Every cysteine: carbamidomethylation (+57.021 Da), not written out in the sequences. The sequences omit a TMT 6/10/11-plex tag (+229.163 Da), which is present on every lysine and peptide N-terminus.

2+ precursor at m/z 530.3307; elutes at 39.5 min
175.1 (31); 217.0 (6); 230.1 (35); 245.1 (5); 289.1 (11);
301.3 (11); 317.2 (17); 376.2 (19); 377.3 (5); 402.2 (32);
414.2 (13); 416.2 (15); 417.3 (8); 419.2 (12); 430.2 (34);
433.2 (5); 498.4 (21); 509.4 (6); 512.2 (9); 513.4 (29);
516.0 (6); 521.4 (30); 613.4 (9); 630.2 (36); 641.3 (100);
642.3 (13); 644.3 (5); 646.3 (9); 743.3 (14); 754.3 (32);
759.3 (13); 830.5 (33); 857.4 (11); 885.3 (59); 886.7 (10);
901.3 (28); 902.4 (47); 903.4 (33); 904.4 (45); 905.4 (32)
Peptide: ALVQIMR, probability 99%
Modified residues: only the fixed ones; Monoisotopic mass: 1058.6473 Da; Precursor error: -0.5 ppm; Explained intensity: 42%; Cleavages seen: 6 of 6; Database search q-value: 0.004; Species: Homo sapiens; Observed mass: 1058.647 Da; Order not fixed by the main ion series: none
Marked peaks: 175.1 -> y1 +R | 419.2 -> y3 +IM | 646.3 -> y5 +VQ | 759.3 -> y6 +L | 301.3 -> b1 +A | 414.2 -> b2 +L | 513.4 -> b3 +V | 641.3 -> b4 +Q | 754.3 -> b5 +I | 885.3 -> b6 +M | 289.1 -> y2-17 | 613.4 -> a4 | 521.4 -> prec-18^2 | 642.3 -> b4 M+1

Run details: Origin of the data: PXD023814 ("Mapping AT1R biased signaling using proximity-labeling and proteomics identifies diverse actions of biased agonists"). Sample source (organism): Homo sapiens. Sample conditions: material: cells (streptavidin-enriched proximity-labeled proteins); genotype: doxycycline-inducible AT1R-APEX overexpression; extract: biotin-streptavidin enrichment; method: TMT multiplexed labeling, Orbitrap. The protein sample was treated with trypsin for digestion. Note that fragmentation was by CID. Low-resolution MS/MS; allow 0.5 m/z on fragment masses.